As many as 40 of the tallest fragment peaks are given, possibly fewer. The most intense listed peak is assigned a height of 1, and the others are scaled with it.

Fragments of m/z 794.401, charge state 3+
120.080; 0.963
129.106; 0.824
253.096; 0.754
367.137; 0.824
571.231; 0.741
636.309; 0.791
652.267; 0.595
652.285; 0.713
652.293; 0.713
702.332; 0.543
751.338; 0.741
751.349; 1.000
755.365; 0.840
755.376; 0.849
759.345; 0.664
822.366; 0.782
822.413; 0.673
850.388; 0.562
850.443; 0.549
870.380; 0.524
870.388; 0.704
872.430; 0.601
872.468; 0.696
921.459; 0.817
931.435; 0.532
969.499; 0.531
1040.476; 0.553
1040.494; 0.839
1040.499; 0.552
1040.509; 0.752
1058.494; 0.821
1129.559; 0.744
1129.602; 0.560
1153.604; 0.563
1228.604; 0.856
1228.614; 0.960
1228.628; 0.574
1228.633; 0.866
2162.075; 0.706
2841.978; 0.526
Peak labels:
| m/z | ion |
|---|---|
| 755.365 | y7+ |
| 870.388 | y8+ +D |
| 1040.499 | y10+ +AV |
| 1153.604 | y11+ +I |
| 755.376 | y15++ |
| 702.332 | b6+ |
| 759.345 | b7+ +G |
| 872.430 | b8+ +I |
| 1058.494 | b10+ +AD |
| 1129.559 | b11+ +A |
| 1228.604 | b12+ +V |
| 571.231 | b5-H2O+ |
| 1040.494 | b10-H2O+ |
| 367.137 | NHD internal |
Peptide call: DKDTELGIADAVIAVDGINHDVT
Confidence in the match: fairly confident
Chemical formula: C101H165N27O39
Cleavages seen: 9 of 22
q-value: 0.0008
Protein match: Probable carboxypeptidase X1 (CPXM1, Q96SM3)
Residues: 631-653
Precursor neutral mass: 2380.181 Da
Order not fixed by the main ion series: D1-L6, A9-D10, A14-V15, G17-T23

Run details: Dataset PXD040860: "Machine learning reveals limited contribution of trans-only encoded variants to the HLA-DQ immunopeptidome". The sample was obtained from Homo sapiens. Sample details: run type: fraction series; strain: IHW09063; material: HLA-homozygous B lymphoblastoid cells; medium: RPMI with 15% fetal bovine serum and sodium pyruvate; extract: HLA-DQ-bound peptides (SPVL3 antibody affinity eluate); fraction: RP-HPLC fraction 25. No digest: the peptides were measured without adding a protease. Recorded on TripleTOF 5600.